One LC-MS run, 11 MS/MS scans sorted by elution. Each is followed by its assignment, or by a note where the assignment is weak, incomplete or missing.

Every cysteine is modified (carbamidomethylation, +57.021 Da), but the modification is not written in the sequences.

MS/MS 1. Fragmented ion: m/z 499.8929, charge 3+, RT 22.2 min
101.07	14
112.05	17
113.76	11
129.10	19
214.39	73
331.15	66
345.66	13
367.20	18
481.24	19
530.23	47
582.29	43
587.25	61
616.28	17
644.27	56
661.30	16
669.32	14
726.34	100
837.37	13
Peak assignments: y3+ 367.20, y4+ 481.24, y5+ 582.29, y6+ 669.32, y7+ 726.34, b6+ 530.23, b7+ 587.25, b8+ 644.27, y1-H2O+ 129.10, y8-NH3+ 837.37, a8+ 616.28, imm(Q) 101.07
Shortlist:
* GN[+0.9840]RGSGGGQGSTNYGK | high
Monoisotopic mass: 1496.6604 Da
Taxon: Mus musculus
Measured neutral mass: 1496.657 Da
Order not fixed by the main ion series: G1-G6, Y14-K16

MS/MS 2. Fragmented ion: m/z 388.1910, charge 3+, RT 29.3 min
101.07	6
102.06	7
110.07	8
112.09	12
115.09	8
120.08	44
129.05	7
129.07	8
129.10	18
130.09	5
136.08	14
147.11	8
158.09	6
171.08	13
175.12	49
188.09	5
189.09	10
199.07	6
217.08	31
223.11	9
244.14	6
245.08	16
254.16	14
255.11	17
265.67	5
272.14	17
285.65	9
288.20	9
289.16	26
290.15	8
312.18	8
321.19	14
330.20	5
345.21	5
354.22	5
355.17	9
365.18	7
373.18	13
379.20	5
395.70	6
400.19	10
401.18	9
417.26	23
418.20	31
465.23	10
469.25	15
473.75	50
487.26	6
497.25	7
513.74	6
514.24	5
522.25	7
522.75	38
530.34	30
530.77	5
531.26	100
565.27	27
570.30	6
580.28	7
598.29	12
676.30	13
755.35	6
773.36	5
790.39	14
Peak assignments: y1+ 175.12, y2+ 289.16, y3+ 418.20, y4+ 565.27, y6+ 790.39, y6++ 395.70, y7++ 473.75, y8++ 531.26, b2+ 217.08, b3+ 373.18, b5+ 598.29, y1-NH3+ 158.09, y2-NH3+ 272.14, y3-H2O+ 400.19, y3-NH3+ 401.18, y5-NH3+ 676.30, y6-NH3+ 773.36, y7-NH3++ 465.23, y8-H2O++ 522.25, y8-NH3++ 522.75, b2-H2O+ 199.07, b3-H2O+ 355.17, b5-H2O+ 580.28, a2+ 189.09, a5+ 570.30, int(RP) 254.16, int(DRPQ) 497.25, imm(Q) 101.07, imm(R-NH3) 112.09, imm(F) 120.08
Shortlist:
* TDRPQFQ[+0.9840]NR | moderate
* TDRPQFQN[+0.9840]R | very low
Taxon: Mus musculus
Measured neutral mass: 1161.551 Da

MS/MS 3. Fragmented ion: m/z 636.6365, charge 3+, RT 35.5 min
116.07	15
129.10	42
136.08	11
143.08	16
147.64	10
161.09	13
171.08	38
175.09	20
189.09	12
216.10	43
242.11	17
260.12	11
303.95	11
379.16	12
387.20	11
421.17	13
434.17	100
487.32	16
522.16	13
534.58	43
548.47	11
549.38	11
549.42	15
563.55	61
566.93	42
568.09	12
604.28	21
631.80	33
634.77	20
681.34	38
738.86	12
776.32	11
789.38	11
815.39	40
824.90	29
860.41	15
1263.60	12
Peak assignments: y8+ 815.39, y12++ 631.80, y13++ 681.34, y14++ 738.86, y15++ 789.38, y16++ 824.90, y17++ 860.41, b2+ 189.09, b3+ 260.12, y1-H2O+ 129.10, b2-H2O+ 171.08, b3-H2O+ 242.11, a2+ 161.09
Shortlist:
* STAATDVN[+0.9840]GFKPSGSENPK | high
Monoisotopic mass: 1906.8909 Da
Taxon: Mus musculus
Measured neutral mass: 1906.888 Da
Order not fixed by the main ion series: S1-T2, N8-K11, P12-K19

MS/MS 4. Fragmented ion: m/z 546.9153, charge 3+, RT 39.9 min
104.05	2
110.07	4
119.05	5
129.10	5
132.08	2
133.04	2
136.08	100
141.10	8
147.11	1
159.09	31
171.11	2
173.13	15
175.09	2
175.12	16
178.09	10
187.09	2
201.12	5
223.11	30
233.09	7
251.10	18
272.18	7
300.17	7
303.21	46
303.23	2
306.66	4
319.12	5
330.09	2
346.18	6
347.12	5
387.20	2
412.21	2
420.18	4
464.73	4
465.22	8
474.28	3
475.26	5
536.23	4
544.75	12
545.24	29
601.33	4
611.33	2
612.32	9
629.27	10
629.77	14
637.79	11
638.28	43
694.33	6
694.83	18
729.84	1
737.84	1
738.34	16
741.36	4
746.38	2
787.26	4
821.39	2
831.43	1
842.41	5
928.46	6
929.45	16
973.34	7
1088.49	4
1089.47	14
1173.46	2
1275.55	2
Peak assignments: y1+ 175.12, y2+ 303.21, y4+ 475.26, y5+ 612.32, y5++ 306.66, y6+ 741.36, y7+ 842.41, y8+ 929.45, y8++ 465.22, y9+ 1089.47, y9++ 545.24, y10+ 1275.55, y10++ 638.28, y11++ 694.83, y12++ 738.34, b2+ 251.10, y9-H2O++ 536.23, y10-H2O++ 629.27, y10-NH3++ 629.77, b2-H2O+ 233.09, b3-H2O+ 346.18, a2+ 223.11, int(SI-CO) 173.13, int(SI) 201.12, int(IW-CO) 272.18, int(IW) 300.17, int(WC-CO) 319.12, int(WC) 347.12, int(SIW) 387.20, imm(H) 110.07, imm(C(cam)) 133.04, imm(Y) 136.08, imm(W) 159.09
Shortlist:
* YSIWCSTEHGN[+0.9840]KR | very high
Monoisotopic mass: 1637.7256 Da
Measured neutral mass: 1637.724 Da
Order not fixed by the main ion series: G10-N11

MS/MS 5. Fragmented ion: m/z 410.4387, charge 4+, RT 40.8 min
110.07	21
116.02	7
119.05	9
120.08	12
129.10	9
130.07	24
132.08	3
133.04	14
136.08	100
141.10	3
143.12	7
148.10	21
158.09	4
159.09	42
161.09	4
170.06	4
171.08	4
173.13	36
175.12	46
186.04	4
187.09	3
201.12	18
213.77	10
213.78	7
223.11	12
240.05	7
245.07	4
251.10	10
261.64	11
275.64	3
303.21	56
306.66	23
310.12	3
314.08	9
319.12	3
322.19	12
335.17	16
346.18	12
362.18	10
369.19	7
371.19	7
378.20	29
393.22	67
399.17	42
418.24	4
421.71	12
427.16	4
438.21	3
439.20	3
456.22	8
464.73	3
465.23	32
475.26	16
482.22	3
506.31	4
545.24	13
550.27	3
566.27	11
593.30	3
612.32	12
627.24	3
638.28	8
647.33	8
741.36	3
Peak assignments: y1+ 175.12, y2+ 303.21, y3+ 418.24, y4+ 475.26, y4+++ 159.09, y5+ 612.32, y5++ 306.66, y6+ 741.36, y6++ 371.19, y7++ 421.71, y8++ 465.23, y9++ 545.24, y10++ 638.28, b2+ 251.10, b4+ 550.27, y1-NH3+ 158.09, y6-H2O++ 362.18, y8-H2O++ 456.22, b3-H2O+ 346.18, a2+ 223.11, int(SI-CO) 173.13, int(SI) 201.12, int(HGN[+0.9840]) 310.12, int(HGN[+0.9840]K) 438.21, imm(H) 110.07, imm(C(cam)) 133.04, imm(Y) 136.08
Shortlist:
* YSIWCSTEHGN[+0.9840]KR | very high
Monoisotopic mass: 1637.7256 Da
Measured neutral mass: 1637.726 Da
Order not fixed by the main ion series: Y1-S2

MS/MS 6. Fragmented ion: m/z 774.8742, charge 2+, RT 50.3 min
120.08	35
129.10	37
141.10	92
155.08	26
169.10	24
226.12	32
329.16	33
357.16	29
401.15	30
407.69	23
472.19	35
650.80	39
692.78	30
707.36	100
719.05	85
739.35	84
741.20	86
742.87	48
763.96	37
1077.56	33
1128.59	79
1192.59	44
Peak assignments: y10+ 1077.56, y11+ 1192.59, y14++ 739.35, b2+ 169.10, b3+ 226.12, b4+ 357.16, b5+ 472.19, y1-H2O+ 129.10, y11-CH4SO+ 1128.59, y14-CH4SO++ 707.36, a2+ 141.10, a4+ 329.16, prec-CH4SO++ 742.87, int(PGMN[+0.9840]) 401.15
Shortlist:
* APGMN[+0.9840]SLEQGM[+15.9949]VGLK | high
Monoisotopic mass: 1547.7324 Da
Taxon: Mus musculus
Measured neutral mass: 1547.734 Da
Order not fixed by the main ion series: S6-K15

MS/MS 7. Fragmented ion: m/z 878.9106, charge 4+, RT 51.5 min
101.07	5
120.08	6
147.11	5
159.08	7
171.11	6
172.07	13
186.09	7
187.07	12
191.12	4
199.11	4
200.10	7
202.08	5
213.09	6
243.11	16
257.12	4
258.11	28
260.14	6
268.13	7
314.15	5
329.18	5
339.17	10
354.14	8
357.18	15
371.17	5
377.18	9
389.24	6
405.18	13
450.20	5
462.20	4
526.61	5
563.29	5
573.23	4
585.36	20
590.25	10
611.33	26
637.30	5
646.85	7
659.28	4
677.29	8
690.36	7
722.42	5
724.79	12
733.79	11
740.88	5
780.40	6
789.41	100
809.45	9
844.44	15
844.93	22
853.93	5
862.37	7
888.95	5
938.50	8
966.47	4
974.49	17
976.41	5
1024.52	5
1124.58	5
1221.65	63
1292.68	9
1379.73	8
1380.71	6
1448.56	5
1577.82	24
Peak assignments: y1+ 147.11, y3+ 389.24, y5+ 585.36, y6+ 722.42, y7+ 809.45, y8+ 938.50, y11+ 1221.65, y11++ 611.33, y12+ 1292.68, y12++ 646.85, y13+ 1379.73, y13++ 690.36, y14++ 740.88, y15+ 1577.82, y15++ 789.41, y15+++ 526.61, y17++ 888.95, y19++ 974.49, b2+ 187.07, b3+ 258.11, b4+ 405.18, b5+ 462.20, b6+ 590.25, b7+ 677.29, b10+ 862.37, b11+ 976.41, y15-H2O++ 780.40, y16-H2O++ 844.44, y16-NH3++ 844.93, b6-NH3+ 573.23, b7-H2O+ 659.28, b16-H2O+ 1448.56, a2+ 159.08, a4+ 377.18, int(PT-CO) 171.11, int(GN) 172.07, int(GQ) 186.09, int(PT) 199.11, int(AQ) 200.10, int(NS) 202.08, int(GAN) 243.11, int(NAQ) 314.15, int(ESH) 354.14, int(PTSA) 357.18, int(GNAQ) 371.17, int(PSVESH) 637.30, imm(Q) 101.07, imm(F) 120.08
Shortlist:
* N[+0.9840]AAFGQSGGANSDSNSVGNAQPTSAPSVESHPVLEK | high
Monoisotopic mass: 3511.6088 Da
Taxon: Mus musculus
Measured neutral mass: 3511.613 Da
Order not fixed by the main ion series: N1-A2, G8-A10, S12-V17, G18-N19, A20-Q21, P26-V28, P32-V33, L34-E35

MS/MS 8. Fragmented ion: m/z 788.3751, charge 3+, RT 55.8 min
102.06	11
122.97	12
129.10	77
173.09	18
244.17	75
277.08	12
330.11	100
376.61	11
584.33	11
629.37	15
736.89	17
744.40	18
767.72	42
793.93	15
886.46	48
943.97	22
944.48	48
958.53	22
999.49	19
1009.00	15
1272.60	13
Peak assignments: y2+ 244.17, y5+ 629.37, y6+ 744.40, y8+ 958.53, y13++ 736.89, y16++ 886.46, y17++ 943.97, y1-H2O+ 129.10, y18-H2O++ 999.49, b3-H2O+ 330.11, a1+ 102.06, a2+ 173.09, int(M[+15.9949]E) 277.08, y17++ 13C 944.48
Shortlist:
* EAM[+15.9949]EDGEIDGN[+0.9840]KVTLDWAKPK | moderate
Measured neutral mass: 2362.103 Da

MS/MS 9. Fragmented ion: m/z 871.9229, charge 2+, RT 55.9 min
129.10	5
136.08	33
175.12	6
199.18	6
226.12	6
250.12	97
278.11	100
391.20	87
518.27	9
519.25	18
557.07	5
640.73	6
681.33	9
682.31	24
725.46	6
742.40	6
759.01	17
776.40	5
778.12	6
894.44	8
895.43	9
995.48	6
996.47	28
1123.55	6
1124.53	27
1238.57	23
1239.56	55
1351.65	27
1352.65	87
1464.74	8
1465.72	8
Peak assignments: y1+ 175.12, y5+ 519.25, y6+ 682.31, y8+ 895.43, y9+ 996.47, y10+ 1124.53, y11+ 1239.56, y12+ 1352.65, y13+ 1465.72, b2+ 278.11, b3+ 391.20, a2+ 250.12, imm(Y) 136.08
Shortlist:
* NYILDQTNVYGSAQ[+0.9840]R | moderate
* NYILDQTN[+0.9840]VYGSAQR | very low
Taxon: Mus musculus
Measured neutral mass: 1741.831 Da

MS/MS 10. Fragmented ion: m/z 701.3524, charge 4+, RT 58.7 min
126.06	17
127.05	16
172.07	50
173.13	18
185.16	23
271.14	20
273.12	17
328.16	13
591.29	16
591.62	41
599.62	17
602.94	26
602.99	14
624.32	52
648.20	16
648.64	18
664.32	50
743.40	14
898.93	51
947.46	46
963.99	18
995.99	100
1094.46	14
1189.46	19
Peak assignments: y15++ 898.93, y15+++ 599.62, y16++ 947.46, y17++ 995.99, y17+++ 664.32, b2+ 172.07, b3+ 271.14, b4+ 328.16, y17-CH4SO++ 963.99, int(GGSA) 273.12
Shortlist:
* GNVGIGGSAVPPPPIKHN[+0.9840]M[+15.9949]NIGTWDEK | very low
* GNVGIGGSAVPPPPIKHNM[+15.9949]N[+0.9840]IGTWDEK | very low
Measured neutral mass: 2801.380 Da

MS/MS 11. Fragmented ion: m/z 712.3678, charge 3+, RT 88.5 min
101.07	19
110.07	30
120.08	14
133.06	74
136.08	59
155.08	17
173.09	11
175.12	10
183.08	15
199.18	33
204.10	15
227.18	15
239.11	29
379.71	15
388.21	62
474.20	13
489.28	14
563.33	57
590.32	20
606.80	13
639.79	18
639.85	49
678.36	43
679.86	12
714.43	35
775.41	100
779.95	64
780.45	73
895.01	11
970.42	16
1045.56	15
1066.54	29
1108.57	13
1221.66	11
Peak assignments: y1+ 175.12, y4+ 563.33, y5+ 678.36, y6+ 775.41, y6++ 388.21, y9+ 1108.57, y10+ 1221.66, y11++ 679.86, b2-H2O+ 183.08, b10-H2O+ 1066.54, a2+ 173.09, imm(Q) 101.07, imm(H) 110.07, imm(F) 120.08, imm(Y) 136.08
Shortlist:
* EAQTSFLHLGYLPN[+0.9840]QLFR | high
Monoisotopic mass: 2134.0847 Da
Taxon: Mus musculus
Measured neutral mass: 2134.082 Da
Order not fixed by the main ion series: E1-L7, G10-L12, Q15-F17

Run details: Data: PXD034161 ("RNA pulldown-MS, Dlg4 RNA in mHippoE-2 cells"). This sample is of Mus musculus origin. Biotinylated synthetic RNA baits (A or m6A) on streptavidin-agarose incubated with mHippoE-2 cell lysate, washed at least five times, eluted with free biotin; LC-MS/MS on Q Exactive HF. The sample: strain: mHippoE-2; material: hippocampal cell line lysate; extract: RNA pulldown, streptavidin-agarose, biotin elution. The protease here was trypsin. The spectra were recorded on Q Exactive HF.